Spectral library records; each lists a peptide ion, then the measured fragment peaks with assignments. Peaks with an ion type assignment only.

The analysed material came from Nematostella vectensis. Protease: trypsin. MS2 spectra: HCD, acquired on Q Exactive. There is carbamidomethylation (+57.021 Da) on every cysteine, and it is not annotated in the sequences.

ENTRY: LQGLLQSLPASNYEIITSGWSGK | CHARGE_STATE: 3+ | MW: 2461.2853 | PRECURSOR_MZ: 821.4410
• 169.0976 → 156 <int(PA)>
• 197.1281 → 158 <int(IT-H2O)>
• 204.1345 → 203 <y2>
• 215.1387 → 159 <int(IT)>
• 242.1499 → 293 <b2>
• 291.1671 → 446 <y3>
• 299.1712 → 171 <b3>
• 412.2546 → 144 <b4>
• 477.2466 → 134 <y4>
• 533.2341 → 166 <int(PASNY)>
• 534.2689 → 384 <y5>
• 621.2983 → 495 <y6>
• 662.2760 → 280 <int(PASNYE)>
• 722.3435 → 1000 <y7>
• 805.3981 → 190 <y15^2>
• 835.4262 → 825 <y8>
• 853.5230 → 370 <b8>
• 948.5153 → 535 <y9>
• 1077.5638 → 424 <y10>
• 1222.6697 → 134 <b12>
Certainty: 90%

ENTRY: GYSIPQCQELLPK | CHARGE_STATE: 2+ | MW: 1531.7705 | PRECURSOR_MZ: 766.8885
• 129.1025 → 321 <y1-H2O>
• 136.0757 → 342 <Y immonium>
• 147.1127 → 217 <y1>
• 193.0970 → 349 <a2>
• 221.0920 → 451 <b2>
• 226.1189 → 152 <int(PQ)>
• 226.1544 → 109 <y2-H2O>
• 244.1658 → 563 <y2>
• 290.1136 → 863 <b3-H2O>
• 308.1241 → 732 <b3>
• 403.1964 → 163 <b4-H2O>
• 514.2068 → 120 <int(PQCQ)>
• 556.7916 → 743 <y9^2>
• 643.2538 → 148 <int(PQCQE)>
• 756.3324 → 232 <int(PQCQEL)>
• 887.4656 → 112 <y7>
• 1112.5774 → 1000 <y9>
Certainty: 90%